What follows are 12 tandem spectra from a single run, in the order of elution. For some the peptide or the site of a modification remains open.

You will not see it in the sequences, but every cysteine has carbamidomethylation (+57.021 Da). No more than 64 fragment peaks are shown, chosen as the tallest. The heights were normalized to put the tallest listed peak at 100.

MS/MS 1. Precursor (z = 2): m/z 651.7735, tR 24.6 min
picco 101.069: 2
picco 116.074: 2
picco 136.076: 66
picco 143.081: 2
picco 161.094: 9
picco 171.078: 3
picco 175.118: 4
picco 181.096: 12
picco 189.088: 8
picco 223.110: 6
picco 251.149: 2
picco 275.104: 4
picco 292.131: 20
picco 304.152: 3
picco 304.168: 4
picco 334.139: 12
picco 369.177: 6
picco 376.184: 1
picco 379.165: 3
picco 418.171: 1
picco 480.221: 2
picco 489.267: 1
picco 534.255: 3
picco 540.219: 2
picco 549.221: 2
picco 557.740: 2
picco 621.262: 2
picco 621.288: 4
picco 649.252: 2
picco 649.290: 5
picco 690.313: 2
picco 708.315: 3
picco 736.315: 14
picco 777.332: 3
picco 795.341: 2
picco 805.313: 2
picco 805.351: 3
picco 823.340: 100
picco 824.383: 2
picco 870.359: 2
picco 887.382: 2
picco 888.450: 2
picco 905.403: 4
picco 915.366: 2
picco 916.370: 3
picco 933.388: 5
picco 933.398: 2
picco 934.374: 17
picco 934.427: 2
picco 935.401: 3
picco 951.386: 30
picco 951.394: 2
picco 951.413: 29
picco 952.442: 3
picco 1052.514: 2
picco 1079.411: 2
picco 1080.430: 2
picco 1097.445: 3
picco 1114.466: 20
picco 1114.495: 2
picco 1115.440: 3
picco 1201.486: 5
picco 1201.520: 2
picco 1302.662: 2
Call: TSYQSS[+27.9949]STEER
Chance of being right: 45%
Close rivals: TSYQS[+27.9949]SSTEER (prob. 30%); TSYQSSS[+27.9949]TEER (prob. 15%)
Peak labels (first sequence): 136.08 [Y immonium], 161.09 [a2], 171.08 [b2-H2O], 175.12 [y1], 189.09 [b2], 292.13 [int YQ], 304.17 [y2], 334.14 [b3-H2O], 379.17 [int SYQ], 534.26 [y4], 549.22 [b5-H2O], 557.74 [y9 2+], 621.29 [y5], 736.32 [y6], 805.35 [y7-H2O], 823.34 [y7], 870.36 [b8], 933.39 [y8-H2O], 934.37 [y8-NH3], 951.39 [y8], 1097.45 [y9-NH3], 1114.47 [y9], 1201.49 [y10]

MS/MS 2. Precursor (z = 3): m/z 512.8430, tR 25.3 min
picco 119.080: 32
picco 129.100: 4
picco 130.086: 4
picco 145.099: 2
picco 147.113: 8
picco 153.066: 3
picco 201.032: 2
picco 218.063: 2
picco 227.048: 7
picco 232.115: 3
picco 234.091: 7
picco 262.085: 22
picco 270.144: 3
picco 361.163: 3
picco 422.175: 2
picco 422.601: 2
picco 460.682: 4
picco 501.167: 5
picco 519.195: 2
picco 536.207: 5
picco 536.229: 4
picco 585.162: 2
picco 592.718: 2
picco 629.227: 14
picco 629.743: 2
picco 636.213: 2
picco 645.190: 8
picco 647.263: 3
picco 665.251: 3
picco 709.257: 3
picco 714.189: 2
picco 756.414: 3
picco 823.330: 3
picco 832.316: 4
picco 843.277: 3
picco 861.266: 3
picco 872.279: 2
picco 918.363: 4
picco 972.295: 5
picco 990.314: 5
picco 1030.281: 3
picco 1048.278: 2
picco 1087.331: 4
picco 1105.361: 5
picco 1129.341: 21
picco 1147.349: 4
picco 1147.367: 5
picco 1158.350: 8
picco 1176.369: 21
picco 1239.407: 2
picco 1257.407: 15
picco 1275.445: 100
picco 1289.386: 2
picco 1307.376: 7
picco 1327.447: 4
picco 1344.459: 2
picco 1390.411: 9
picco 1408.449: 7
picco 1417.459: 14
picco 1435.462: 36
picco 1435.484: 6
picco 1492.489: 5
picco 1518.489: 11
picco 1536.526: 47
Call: TCVADESAENCDK + a potassium ion in place of a proton (+37.956 Da) (site open)
Chance of being right: 90%
Peak labels: 129.10 [y1-H2O], 130.09 [y1-NH3], 147.11 [y1], 234.09 [a2], 262.09 [b2], 422.18 [y3], 519.20 [y4-NH3], 536.21 [y4], 629.23 [y11-H2O 2+], 665.25 [y5], 823.33 [y7], 872.28 [b8], 972.30 [y8-H2O], 990.31 [y8], 1087.33 [y9-H2O], 1105.36 [y9], 1158.35 [y10-H2O], 1176.37 [y10], 1257.41 [b11-H2O], 1275.45 [y11], 1390.41 [b12], 1417.46 [y12-H2O], 1435.48 [y12], 1536.53 [p]

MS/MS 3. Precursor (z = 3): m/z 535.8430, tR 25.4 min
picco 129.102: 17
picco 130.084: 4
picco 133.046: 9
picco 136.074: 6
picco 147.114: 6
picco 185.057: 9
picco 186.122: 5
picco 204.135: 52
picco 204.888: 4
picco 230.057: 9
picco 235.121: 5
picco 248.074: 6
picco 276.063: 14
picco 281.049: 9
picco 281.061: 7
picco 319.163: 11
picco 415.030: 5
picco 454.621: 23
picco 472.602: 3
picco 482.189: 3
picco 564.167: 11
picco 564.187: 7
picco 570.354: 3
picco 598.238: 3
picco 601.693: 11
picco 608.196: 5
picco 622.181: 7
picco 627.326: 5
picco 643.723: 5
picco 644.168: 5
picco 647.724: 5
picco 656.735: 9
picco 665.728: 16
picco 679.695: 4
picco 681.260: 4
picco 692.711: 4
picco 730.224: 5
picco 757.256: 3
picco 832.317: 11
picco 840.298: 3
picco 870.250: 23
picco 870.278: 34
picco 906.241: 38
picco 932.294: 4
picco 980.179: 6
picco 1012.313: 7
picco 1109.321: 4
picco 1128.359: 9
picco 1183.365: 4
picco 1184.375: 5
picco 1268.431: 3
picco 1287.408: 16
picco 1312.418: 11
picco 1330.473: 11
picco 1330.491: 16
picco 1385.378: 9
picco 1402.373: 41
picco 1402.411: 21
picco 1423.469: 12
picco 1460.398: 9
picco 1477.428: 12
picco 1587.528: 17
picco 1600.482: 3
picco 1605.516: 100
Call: unknown

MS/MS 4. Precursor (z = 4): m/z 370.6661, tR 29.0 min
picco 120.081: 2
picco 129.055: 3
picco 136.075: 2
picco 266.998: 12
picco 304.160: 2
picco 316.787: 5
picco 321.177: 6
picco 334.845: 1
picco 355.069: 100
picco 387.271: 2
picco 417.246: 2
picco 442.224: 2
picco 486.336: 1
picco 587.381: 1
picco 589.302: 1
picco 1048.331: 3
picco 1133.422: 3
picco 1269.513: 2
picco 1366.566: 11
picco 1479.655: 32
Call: LPSESSQFPHGQK and a calcium ion in place of two protons (+37.947 Da), position not fixed by the fragments
Chance of being right: 30%
Peak labels: 120.08 [F immonium], 1269.51 [y11], 1366.57 [y12], 1479.66 [p]

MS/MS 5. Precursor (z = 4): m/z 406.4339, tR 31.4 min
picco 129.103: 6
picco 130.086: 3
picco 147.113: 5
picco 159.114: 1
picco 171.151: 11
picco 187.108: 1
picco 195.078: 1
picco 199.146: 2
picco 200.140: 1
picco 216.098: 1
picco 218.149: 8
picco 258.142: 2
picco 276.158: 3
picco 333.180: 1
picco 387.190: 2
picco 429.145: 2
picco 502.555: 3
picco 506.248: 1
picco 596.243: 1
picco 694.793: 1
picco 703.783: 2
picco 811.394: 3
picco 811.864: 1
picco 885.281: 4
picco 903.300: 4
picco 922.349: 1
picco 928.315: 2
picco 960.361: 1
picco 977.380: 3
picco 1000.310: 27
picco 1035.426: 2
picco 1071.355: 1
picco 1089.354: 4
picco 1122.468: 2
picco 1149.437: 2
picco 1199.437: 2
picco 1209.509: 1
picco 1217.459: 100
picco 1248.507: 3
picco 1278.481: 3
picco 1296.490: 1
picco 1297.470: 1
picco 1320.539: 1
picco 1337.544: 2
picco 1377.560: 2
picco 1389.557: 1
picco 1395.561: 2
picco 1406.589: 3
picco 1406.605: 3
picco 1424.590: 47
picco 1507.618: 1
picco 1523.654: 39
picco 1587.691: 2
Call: VVSQSSIYSQTEEK + a potassium ion in place of a proton (+37.956 Da) (site open)
Chance of being right: 90%
Protein match: Semenogelin I isoform a preproprotein (SEMG1, A4K2P2)
Peak labels: 129.10 [y1-H2O], 130.09 [y1-NH3], 147.11 [y1], 171.15 [a2], 199.15 [b2], 258.14 [y2-H2O], 276.16 [y2], 596.24 [y10-H2O 2+], 703.78 [y12-H2O 2+], 811.86 [p 2+], 922.35 [y7], 1035.43 [y8], 1122.47 [y9], 1209.51 [y10], 1320.54 [y11-NH3], 1337.54 [y11], 1406.59 [y12-H2O], 1424.59 [y12], 1523.65 [y13]

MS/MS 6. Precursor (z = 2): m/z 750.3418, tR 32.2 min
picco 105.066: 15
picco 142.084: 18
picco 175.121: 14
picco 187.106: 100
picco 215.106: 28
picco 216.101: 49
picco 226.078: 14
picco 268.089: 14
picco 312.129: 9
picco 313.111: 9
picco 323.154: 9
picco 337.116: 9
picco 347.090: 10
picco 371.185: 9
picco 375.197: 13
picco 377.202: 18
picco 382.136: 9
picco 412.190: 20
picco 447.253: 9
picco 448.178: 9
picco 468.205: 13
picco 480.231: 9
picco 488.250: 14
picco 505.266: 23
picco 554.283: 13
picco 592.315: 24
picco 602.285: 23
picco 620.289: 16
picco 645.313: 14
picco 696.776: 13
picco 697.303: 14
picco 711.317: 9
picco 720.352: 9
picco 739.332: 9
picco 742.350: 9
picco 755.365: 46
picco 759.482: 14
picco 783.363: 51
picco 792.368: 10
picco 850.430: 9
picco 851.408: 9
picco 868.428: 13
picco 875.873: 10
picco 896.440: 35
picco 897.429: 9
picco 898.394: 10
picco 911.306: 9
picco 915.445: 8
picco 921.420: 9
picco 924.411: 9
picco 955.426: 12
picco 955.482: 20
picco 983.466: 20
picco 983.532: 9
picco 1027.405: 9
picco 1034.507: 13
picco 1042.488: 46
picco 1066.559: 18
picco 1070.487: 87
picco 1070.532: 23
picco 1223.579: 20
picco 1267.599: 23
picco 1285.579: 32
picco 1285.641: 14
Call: DVSQSSIYS[+27.9949]QTEK
Chance of being right: 85%
Mods: formylation on S9 | Elemental formula: C62H98N16O27 | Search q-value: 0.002
Peak labels: 187.11 [a2], 215.11 [b2], 377.20 [y3], 412.19 [b4-H2O], 505.27 [y4], 602.29 [y5-H2O], 620.29 [y5], 783.36 [y6], 896.44 [y7], 983.47 [y8], 1070.49 [y9], 1267.60 [y11-H2O], 1285.58 [y11]

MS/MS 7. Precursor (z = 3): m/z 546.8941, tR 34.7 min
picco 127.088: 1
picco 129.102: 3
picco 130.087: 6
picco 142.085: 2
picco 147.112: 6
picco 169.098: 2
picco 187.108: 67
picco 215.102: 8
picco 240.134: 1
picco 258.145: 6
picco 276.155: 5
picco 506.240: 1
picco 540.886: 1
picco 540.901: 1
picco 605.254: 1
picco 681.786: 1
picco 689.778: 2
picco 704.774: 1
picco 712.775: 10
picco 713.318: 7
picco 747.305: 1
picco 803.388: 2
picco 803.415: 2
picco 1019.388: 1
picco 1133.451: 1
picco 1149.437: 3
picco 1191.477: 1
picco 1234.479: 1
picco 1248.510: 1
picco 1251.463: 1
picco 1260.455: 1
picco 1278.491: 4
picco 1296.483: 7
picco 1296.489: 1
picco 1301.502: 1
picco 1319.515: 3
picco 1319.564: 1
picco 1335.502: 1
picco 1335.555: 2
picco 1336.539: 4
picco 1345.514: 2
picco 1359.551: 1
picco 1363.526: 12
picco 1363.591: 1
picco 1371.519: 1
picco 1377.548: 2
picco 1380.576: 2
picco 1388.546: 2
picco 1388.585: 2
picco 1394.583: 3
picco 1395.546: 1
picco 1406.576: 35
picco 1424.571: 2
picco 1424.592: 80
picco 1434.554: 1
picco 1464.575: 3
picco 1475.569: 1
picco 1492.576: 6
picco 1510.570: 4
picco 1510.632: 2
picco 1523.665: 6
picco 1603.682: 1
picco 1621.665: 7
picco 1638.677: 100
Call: unidentified

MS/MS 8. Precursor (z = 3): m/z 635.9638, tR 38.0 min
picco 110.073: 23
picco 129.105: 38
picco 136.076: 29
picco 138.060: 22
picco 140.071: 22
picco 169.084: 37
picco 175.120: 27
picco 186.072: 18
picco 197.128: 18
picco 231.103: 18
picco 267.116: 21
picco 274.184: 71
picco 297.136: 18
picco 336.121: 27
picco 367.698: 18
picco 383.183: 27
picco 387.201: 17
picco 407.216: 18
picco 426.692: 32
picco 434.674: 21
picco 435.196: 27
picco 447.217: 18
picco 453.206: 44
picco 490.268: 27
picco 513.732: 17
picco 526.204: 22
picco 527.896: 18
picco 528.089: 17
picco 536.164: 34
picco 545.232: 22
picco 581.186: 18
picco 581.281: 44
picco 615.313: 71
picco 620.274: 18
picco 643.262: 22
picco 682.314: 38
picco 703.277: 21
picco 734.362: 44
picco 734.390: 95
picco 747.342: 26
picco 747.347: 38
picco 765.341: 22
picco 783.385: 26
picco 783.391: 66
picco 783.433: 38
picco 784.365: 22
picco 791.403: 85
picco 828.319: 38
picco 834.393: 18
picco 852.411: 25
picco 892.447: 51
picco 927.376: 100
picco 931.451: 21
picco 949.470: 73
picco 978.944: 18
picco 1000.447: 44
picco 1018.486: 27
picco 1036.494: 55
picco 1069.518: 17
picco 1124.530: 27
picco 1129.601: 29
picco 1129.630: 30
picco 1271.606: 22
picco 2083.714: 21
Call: HTS[+27.9949]VQTTSSGTGPFTDVR
Chance of being right: 45%
Close rivals: [+27.9949]-HTSVQTTSSGTGPFTDVR (prob. 25%); HT[+27.9949]SVQTTSSGTGPFTDVR (prob. 15%)
Peak labels (first sequence): 110.07 [H immonium], 175.12 [y1], 274.18 [y2], 367.70 [y6 2+], 383.18 [b7-H2O 2+], 387.20 [y7-H2O 2+], 426.69 [b8-H2O 2+], 435.20 [b4-H2O], 453.21 [b4], 490.27 [y4], 682.31 [b6], 734.39 [y6], 765.34 [b7-H2O], 791.40 [y7], 834.39 [y16 2+], 892.45 [y8], 931.45 [y9-H2O], 949.47 [y9], 1018.49 [y10-H2O], 1036.49 [y10]

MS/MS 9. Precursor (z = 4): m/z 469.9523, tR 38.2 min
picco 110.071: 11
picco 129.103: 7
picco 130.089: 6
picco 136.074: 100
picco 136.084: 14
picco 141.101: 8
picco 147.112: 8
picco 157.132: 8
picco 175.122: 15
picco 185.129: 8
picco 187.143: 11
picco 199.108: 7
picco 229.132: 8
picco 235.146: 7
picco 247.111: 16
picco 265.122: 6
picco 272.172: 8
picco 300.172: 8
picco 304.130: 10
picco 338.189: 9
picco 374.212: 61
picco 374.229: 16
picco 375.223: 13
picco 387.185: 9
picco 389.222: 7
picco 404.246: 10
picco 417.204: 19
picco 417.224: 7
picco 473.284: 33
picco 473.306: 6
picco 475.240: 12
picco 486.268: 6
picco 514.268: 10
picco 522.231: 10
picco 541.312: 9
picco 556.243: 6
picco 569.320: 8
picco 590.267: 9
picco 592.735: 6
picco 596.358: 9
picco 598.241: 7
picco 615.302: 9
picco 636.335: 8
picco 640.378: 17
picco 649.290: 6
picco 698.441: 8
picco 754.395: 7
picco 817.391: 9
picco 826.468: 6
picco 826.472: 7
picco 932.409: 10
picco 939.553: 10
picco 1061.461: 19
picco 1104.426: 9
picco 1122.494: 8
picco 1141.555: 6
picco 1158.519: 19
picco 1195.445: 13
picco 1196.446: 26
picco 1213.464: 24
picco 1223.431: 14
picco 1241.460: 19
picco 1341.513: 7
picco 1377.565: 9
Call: EYILNDTGCHYVGAAR + a potassium ion in place of a proton (+37.956 Da) (site open)
Chance of being right: 40%
Peak labels: 110.07 [H immonium], 136.07 [Y immonium], 175.12 [y1], 229.13 [y2-NH3], 300.17 [y3-NH3], 374.21 [y4], 473.28 [y5], 636.34 [y6], 1104.43 [b9], 1213.46 [a10], 1223.43 [b10-H2O], 1241.46 [b10]

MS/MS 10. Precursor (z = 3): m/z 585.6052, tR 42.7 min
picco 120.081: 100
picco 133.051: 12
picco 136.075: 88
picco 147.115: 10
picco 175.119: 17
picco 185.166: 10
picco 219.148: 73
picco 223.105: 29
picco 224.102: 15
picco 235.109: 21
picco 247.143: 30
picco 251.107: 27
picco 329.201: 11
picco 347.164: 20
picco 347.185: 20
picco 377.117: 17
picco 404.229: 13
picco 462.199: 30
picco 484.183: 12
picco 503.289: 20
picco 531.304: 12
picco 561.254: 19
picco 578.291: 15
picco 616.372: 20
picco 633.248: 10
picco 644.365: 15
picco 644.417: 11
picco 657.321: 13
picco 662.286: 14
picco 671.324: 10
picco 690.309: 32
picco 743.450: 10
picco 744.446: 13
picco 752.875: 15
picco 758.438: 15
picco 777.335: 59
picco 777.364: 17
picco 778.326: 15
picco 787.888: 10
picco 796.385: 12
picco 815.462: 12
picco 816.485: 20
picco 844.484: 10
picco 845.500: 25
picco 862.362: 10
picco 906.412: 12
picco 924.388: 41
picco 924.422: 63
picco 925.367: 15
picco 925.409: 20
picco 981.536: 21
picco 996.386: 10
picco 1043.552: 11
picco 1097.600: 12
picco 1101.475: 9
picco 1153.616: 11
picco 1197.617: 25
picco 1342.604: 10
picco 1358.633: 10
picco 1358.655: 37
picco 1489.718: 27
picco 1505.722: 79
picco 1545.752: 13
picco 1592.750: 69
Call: YSFCTDHT[+27.9949]VLVQTR
Chance of being right: 60%
Close rivals: YSFCT[+27.9949]DHTVLVQTR (prob. 5%)
Peak labels (first sequence): 120.08 [F immonium], 136.08 [Y immonium], 175.12 [y1], 223.11 [a2], 251.11 [b2], 404.23 [y3], 503.29 [y4], 616.37 [y5], 752.88 [y12 2+], 796.39 [y13 2+], 844.48 [y7], 981.54 [y8], 1197.62 [y10]

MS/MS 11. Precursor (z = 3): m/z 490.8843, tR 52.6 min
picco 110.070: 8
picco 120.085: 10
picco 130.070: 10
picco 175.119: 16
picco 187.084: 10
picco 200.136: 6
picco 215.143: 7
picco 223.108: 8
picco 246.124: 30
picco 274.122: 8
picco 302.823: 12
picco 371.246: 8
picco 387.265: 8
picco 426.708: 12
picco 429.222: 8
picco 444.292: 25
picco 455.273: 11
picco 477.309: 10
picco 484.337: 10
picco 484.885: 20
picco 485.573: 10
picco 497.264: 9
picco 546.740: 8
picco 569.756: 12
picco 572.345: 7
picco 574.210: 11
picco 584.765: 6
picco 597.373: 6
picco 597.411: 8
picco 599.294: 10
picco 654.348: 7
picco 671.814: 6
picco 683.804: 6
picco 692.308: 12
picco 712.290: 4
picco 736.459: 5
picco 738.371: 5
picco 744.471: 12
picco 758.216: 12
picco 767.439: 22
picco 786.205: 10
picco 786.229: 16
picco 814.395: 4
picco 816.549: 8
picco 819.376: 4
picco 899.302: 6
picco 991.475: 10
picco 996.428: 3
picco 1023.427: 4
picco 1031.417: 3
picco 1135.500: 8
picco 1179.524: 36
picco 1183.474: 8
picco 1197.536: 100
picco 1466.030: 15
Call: SWSEEELQGVLR plus a calcium ion in place of two protons (+37.947 Da), site not determined
Chance of being right: 90%
Protein match: Dipeptidase 3 (DPEP3, G2HFK4)
Peak labels: 175.12 [y1], 246.12 [a2], 274.12 [b2], 387.27 [y3], 426.71 [y7 2+], 444.29 [y4], 484.89 [p-H2O 3+], 546.74 [y9-H2O 2+], 572.35 [y5], 683.80 [y11-NH3 2+], 692.31 [y11 2+], 786.23 [b6], 899.30 [b7], 1179.52 [y10-H2O], 1183.47 [b10], 1197.54 [y10]

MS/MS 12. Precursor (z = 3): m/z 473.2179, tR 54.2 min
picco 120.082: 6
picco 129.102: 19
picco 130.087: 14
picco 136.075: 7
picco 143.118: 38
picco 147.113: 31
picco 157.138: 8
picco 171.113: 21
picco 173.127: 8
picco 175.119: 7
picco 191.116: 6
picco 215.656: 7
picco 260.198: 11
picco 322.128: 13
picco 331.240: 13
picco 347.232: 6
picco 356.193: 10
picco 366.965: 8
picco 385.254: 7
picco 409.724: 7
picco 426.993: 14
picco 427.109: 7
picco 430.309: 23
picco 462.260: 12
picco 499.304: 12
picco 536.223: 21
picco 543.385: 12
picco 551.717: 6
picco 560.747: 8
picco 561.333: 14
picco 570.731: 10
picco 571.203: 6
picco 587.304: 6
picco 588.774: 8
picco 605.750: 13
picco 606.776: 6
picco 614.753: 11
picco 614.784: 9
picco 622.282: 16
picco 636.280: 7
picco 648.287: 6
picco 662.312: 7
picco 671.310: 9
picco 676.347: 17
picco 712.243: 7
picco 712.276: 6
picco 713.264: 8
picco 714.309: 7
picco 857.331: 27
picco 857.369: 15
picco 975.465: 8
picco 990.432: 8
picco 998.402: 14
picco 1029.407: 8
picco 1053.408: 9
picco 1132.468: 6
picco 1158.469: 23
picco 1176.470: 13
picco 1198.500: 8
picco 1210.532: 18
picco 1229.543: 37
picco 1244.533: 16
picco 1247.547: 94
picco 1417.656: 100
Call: GLAFTDVDVDSIK and a calcium ion in place of two protons (+37.947 Da), position not fixed by the fragments
Chance of being right: 90%
Peak labels: 120.08 [F immonium], 129.10 [y1-H2O], 130.09 [y1-NH3], 143.12 [a2], 147.11 [y1], 171.11 [b2], 260.20 [y2], 347.23 [y3], 462.26 [y4], 561.33 [y5], 714.31 [y6], 857.33 [b8], 1053.41 [b10-H2O], 1158.47 [b11], 1229.54 [y11-H2O], 1247.55 [y11], 1417.66 [p]

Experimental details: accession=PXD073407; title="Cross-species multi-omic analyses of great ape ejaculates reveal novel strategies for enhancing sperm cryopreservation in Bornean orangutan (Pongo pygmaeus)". Species in the dataset: Pan troglodytes and Pongo pygmaeus. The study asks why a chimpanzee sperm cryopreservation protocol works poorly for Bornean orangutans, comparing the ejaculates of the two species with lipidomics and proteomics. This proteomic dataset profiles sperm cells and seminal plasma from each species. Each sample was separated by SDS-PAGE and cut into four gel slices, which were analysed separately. Sample conditions: material: seminal plasma. Digestion was done with trypsin. Instrument = Orbitrap Fusion.